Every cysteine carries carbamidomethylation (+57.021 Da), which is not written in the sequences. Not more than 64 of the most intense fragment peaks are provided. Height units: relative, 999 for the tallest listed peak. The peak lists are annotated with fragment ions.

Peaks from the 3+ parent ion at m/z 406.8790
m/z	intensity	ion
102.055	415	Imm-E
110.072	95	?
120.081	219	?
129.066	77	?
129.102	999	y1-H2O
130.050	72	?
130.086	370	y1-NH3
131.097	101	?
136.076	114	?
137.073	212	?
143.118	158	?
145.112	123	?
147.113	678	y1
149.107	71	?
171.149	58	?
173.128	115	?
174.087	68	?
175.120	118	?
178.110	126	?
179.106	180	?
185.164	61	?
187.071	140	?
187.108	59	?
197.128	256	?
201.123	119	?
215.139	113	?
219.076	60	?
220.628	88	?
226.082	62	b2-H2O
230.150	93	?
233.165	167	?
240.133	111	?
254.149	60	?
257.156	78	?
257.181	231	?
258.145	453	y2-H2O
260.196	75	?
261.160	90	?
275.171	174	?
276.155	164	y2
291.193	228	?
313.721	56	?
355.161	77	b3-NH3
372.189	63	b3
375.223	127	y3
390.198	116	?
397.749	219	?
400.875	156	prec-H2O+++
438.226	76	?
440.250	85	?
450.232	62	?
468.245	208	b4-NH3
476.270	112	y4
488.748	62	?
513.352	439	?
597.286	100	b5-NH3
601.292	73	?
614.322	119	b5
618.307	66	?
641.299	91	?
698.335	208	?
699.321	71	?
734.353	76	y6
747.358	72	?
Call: QDKIEETVEK
Confidence: 0.99
Elemental formula: C51H87N13O21 | Error: +1.0 ppm | Cleavages seen: 7 of 9 | Protein: HVA22-like protein (LOC112290511, A9U1L1) | Position in protein: 156-165 | Neutral mass: 1217.615 Da | Residues the ladder does not order: Q1-K3

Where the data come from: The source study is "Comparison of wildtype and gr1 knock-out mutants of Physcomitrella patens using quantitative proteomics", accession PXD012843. Taxonomy: Physcomitrium patens. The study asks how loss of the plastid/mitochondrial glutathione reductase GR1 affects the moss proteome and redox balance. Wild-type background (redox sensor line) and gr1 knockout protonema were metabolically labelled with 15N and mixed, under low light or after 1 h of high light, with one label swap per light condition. The sample: material: protonema; treatment: high light; time: 1 h; mixed genotypes: wild type background (plastid roGFP2 sensor line) and gr1 knockout. Proteins were cut into peptides with trypsin. Recorded with HCD fragmentation (instrument: Q Exactive).